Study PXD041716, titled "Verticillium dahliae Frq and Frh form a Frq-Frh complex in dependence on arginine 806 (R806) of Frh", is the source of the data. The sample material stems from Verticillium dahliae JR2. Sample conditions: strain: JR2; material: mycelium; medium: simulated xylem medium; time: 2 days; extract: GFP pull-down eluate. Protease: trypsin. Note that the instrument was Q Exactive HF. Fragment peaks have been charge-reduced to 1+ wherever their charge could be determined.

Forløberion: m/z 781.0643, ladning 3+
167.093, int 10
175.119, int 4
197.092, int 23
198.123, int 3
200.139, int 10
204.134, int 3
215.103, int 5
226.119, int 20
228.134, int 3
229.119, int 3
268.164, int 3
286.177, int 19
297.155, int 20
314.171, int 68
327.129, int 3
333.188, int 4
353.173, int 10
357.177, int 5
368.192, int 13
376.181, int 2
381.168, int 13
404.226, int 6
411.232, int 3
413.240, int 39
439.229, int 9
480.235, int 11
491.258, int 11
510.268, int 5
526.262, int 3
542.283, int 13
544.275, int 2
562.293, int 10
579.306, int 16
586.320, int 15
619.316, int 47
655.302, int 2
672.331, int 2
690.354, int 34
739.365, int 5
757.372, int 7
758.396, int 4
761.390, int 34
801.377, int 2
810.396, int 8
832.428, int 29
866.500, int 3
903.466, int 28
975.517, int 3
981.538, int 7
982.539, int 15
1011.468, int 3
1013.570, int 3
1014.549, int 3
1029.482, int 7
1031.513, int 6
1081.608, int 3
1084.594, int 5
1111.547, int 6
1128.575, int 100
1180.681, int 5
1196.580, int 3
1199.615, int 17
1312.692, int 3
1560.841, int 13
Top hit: [+42.0106]-TAVVEQSANSLAPQAAAAGASAGTR (prob. 0.99)
Modifications: acetylation on the N-terminus
Elemental formula: C96H161N31O37
Theoretical neutral mass: 2340.1670 Da
Precursor error: +1.8 ppm
Matched intensity: 77%
Backbone bonds with an ion: 18 of 24
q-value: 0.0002
Observed mass: 2340.171 Da
Order not shown by the fragments: T1-A2, Q6-S7, A8-S10, P13-Q14, G23-T24
Assigned peaks: y1 at 175.119 | b2-18 at 197.092 | internal-PQ-28 at 198.123 | b2 at 215.103 | internal-PQ at 226.119 | internal-VE at 229.119 | a3 at 286.177 | internal-APQ at 297.155 | b3 at 314.171 | y3 at 333.188 | internal-VEQ at 357.177 | internal-APQA at 368.192 | y4 at 404.226 | b4 at 413.240 | internal-PQAAA at 439.229 | y5 at 491.258 | internal-PQAAAA at 510.268 | b5 at 542.283 | y6 at 562.293 | y7 at 619.316 | y8 at 690.354 | b7-18 at 739.365 | b7 at 757.372 | y9 at 761.390 | b8-18 at 810.396 | y10 at 832.428 | y11 at 903.466 | b10-18 at 1011.468 | b10 at 1029.482 | y13-17 at 1111.547 | y13 at 1128.575 | b12-17 at 1196.580 | y14 at 1199.615 | y15 at 1312.692